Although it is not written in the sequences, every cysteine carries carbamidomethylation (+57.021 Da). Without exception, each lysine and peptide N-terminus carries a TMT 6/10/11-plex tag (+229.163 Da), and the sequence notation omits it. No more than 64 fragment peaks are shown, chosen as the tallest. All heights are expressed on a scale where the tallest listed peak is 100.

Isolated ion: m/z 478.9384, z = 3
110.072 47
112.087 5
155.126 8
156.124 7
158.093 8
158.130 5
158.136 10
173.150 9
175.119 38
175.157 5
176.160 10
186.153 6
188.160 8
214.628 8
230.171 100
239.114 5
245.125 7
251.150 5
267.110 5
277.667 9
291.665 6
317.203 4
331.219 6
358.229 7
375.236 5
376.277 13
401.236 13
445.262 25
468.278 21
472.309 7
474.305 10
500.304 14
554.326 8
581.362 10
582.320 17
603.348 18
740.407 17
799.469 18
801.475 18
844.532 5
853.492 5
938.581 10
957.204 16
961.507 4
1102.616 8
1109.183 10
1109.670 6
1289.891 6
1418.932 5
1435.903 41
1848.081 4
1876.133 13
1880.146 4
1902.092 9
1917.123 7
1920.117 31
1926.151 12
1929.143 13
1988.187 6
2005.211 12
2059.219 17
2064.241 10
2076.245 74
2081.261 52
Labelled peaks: y1 175.119 | y3 375.236 | y4 474.305 | y5 603.348 | y6 740.407 | y7 853.492 | b1 317.203 | b2 445.262 | b3 582.320 | b3^2+ 291.665 | b6 961.507 | y1-NH3 158.093 | y2-NH3 245.125 | a3 554.326 | imm. H 110.072 | imm. R-NH3 112.087 | intact tag 230.171
ID: SQHLHEVLSR [0.99]
Calculated mass: 1433.7942 Da; Precursor mass error: -0.6 ppm; Observed mass: 1433.793 Da

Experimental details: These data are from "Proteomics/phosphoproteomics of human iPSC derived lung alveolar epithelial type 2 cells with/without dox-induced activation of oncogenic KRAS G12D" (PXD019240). Origin (species): Homo sapiens. The enzyme used for digestion was trypsin. The measurements were made on Q Exactive HF-X. The peak lists were processed by MaxQuant, which moves fragments of known charge to their 1+ m/z.